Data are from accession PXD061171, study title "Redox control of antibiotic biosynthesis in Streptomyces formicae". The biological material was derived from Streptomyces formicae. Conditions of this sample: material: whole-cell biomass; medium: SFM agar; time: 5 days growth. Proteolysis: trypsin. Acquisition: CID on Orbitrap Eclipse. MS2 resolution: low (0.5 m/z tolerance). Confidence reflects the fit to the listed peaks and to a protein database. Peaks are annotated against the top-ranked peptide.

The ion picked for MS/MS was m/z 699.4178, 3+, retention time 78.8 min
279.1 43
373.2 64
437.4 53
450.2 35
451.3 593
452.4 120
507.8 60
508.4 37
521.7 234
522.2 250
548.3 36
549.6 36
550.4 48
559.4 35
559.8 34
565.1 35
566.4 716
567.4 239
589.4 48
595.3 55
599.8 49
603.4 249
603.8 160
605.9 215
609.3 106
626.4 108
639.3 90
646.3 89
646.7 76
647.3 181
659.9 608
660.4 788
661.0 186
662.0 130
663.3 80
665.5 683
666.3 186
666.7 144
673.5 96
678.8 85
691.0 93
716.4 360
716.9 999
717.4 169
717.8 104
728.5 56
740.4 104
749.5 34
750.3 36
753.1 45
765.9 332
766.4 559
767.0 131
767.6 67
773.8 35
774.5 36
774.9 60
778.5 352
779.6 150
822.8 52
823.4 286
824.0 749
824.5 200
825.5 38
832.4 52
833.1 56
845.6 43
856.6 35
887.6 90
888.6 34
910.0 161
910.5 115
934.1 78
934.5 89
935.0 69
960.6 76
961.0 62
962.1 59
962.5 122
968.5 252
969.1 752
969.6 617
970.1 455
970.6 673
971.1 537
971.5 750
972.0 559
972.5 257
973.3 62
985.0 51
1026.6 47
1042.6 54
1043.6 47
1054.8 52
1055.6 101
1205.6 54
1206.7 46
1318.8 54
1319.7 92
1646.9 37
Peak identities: 451.3 (y1), 566.4 (y2), 665.5 (y3), 778.5 (y4), 1054.8 (y6), 373.2 (b4²⁺), 1042.6 (b7), 522.2 (b7²⁺), 1205.6 (b8), 603.4 (b8²⁺), 1318.8 (b9), 660.4 (b9²⁺), 716.9 (b10²⁺), 766.4 (b11²⁺), 823.4 (b12²⁺), 548.3 (y2-H2O), 647.3 (y3-H2O), 728.5 (b4-NH3), 452.4 (y1 13C), 567.4 (y2 13C), 666.3 (y3 13C), 779.6 (y4 13C), 1206.7 (b8 13C)
Proposed sequence: [TMTpro]-GNRLPAEYLLVDK[TMTpro] (99%)
Modifications: a TMTpro tag on the N-terminus and a TMTpro tag on K13 | Mass error: +1.4 ppm | Matched intensity: 36% | Bonds covered: 7 of 12 | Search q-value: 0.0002 | From protein: Catalase-peroxidase (katG, A0A291Q0V3) | Protein positions: 599-611 | Taxon: Streptomyces formicae | Measured neutral mass: 2095.232 Da